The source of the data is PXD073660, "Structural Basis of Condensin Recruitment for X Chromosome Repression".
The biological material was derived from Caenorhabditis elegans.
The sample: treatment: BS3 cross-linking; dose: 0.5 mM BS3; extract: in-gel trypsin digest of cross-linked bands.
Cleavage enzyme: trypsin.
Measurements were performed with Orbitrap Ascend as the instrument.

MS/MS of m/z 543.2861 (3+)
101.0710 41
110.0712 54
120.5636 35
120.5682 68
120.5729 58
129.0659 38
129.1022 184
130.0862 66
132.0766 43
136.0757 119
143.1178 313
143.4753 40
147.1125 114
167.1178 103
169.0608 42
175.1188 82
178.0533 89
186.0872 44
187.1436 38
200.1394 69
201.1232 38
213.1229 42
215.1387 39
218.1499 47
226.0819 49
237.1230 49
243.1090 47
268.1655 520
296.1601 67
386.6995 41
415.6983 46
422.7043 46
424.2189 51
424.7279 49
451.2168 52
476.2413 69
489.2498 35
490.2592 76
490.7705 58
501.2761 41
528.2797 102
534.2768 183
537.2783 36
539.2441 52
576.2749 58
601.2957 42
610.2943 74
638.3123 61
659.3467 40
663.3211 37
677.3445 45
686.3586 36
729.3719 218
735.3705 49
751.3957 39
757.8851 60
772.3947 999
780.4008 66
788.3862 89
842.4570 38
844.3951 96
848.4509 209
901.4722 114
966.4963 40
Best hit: LSQEHK[+57.0215]PLVDYNK (0.25); alternatively LSQEH[+57.0215]KPLVDYNK (0.25); alternatively [+57.0215]-LSQEHKPLVDYNK (0.10); alternatively LSQE[+57.0215]HKPLVDYNK (0.10); alternatively anything else (0.30)
Positional isomers that this scan does not fully resolve.
Observed mass: 1626.836 Da
Matched peaks, taking the likeliest candidate:
848.4509 → y7
129.1022 → y1-H2O
136.0757 → imm. Y
147.1125 → y1
130.0862 → y1-NH3
780.4008 → b6
638.3123 → y5
757.8851 → y12^2
110.0712 → imm. H
539.2441 → y4
424.2189 → y3
424.7279 → y7^2
101.0710 → imm. Q
751.3957 → y6
201.1232 → b2
537.2783 → precursor-H2O^3